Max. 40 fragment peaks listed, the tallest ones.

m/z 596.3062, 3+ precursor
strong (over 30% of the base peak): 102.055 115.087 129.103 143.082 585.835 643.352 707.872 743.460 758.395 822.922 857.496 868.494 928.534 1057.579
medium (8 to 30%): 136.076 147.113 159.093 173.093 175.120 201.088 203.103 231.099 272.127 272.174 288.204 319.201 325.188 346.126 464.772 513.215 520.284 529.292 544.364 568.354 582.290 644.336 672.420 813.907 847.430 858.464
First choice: AAETEDLEANAQQKLR
Estimated probability: 0.99
Molecular formula: C73H123N23O29
Calculated mass: 1785.8857 Da
Mass error: +6.2 ppm
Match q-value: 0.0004
From protein: Coenzyme A biosynthesis bifunctional protein CoaBC (coaBC, A0A1M6BQP6)
Precursor neutral mass: 1785.897 Da
Specificity: one end was not made by the enzyme
Stretches of unproven order: Q13-K14
Identified fragments: 143.082 b2; 115.087 a2; 758.395 y13++; 643.352 y11++; 102.055 immonium E; 707.872 y12++; 928.534 y8; 1057.579 y9; 585.835 y10++; 822.922 y14++; 857.496 y7; 743.460 y6; 231.099 internal ET; 175.120 y1; 464.772 y8++; 520.284 y9-H2O++; 529.292 y9++; 813.907 y14-H2O++; 346.126 internal TED; 201.088 internal AE; 672.420 y5; 544.364 y4; 173.093 internal AE-CO; 203.103 internal ET-CO; 272.127 b3; 288.204 y2

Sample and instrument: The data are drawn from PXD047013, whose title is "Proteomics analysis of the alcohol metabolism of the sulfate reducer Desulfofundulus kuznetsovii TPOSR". Organism of origin: Desulfofundulus sp. TPOSR. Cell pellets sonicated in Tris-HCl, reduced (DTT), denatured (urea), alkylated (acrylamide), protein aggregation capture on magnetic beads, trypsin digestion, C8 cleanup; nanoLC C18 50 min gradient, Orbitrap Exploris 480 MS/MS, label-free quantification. Recorded for this sample: strain: TPOSR (DSM 110707); genome: GCF_011393055.1; material: cells; treatment: methanol (20 mM) as electron donor; time: mid-exponential phase. The protein sample was treated with trypsin for digestion. Tandem mass spectra were obtained on Orbitrap Exploris 480 by means of HCD fragmentation.